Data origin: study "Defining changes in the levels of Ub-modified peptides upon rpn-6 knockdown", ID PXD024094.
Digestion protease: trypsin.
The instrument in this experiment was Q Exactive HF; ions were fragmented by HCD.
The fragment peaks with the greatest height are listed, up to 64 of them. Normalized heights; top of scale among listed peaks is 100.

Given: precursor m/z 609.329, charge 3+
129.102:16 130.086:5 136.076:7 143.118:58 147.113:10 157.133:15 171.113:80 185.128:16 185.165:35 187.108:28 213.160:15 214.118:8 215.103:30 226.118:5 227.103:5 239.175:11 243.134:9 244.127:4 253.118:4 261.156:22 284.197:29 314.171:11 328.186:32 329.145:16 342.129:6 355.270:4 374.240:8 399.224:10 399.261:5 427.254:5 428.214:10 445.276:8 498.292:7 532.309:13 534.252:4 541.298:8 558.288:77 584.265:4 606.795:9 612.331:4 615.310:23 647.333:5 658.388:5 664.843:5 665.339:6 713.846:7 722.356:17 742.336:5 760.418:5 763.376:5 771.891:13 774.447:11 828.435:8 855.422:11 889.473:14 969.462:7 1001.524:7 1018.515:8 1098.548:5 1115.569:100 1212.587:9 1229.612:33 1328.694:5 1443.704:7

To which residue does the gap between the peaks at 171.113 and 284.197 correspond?
It works out to 113.084, which fits leucine or isoleucine (L/I) (residue mass 113.084).

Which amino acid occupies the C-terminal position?
Lysine (K).

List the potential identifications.
VALVDVNPEDK[GG]SALNK [very high, 99%]

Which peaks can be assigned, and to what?
y9 = 1115.57, b2 = 171.11, y9++ = 558.29, a2 = 143.12, internal-LV-CO = 185.17, y10 = 1229.61, internal-LVD = 328.19, internal-VD = 215.10, b3 = 284.20, internal-VD-CO = 187.11, y10++ = 615.31, y2 = 261.16, y12++ = 722.36, internal-AL = 185.13, internal-DVN = 329.15, y1-H2O = 129.10, internal-LV = 213.16, internal-AL-CO = 157.13, y7 = 889.47, y5 = 532.31, y13++ = 771.89, internal-VDV = 314.17, y6 = 774.45, internal-ALVD = 399.22, internal-VDVN = 428.21, y1 = 147.11, y10-NH3++ = 606.80, y10-NH3 = 1212.59, y8 = 1018.52, y3 = 374.24, y4 = 445.28, y14++ = 828.44, internal-VN = 214.12, y12 = 1443.70, b5 = 498.29, y12-NH3++ = 713.85, y11++ isotope = 665.34, internal-PED = 342.13, y11++ = 664.84, y13-NH3++ = 763.38, y1-NH3 = 130.09, y9-NH3 = 1098.55, internal-PEDK[GG]SA = 742.34, internal-LVDV = 427.25, internal-PE = 227.10, y2-NH3 = 244.13, internal-PEDK[GG] = 584.27

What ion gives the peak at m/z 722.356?
It is y12++ at m/z 722.356: the last 12 residues (DVNPEDKSALNK), charge 2+.

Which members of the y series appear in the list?
y1, y2, y3, y4, y5, y6, y7, y8, y9, y10, y11, y12, y13 and y14.

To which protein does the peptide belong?
Large ribosomal subunit protein eL8 (rpl-7A, Q966C6), residues 203 to 218.

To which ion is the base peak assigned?
The identity of the m/z 1115.569 peak is y9: the last 9 residues (PEDKSALNK), charge 1+.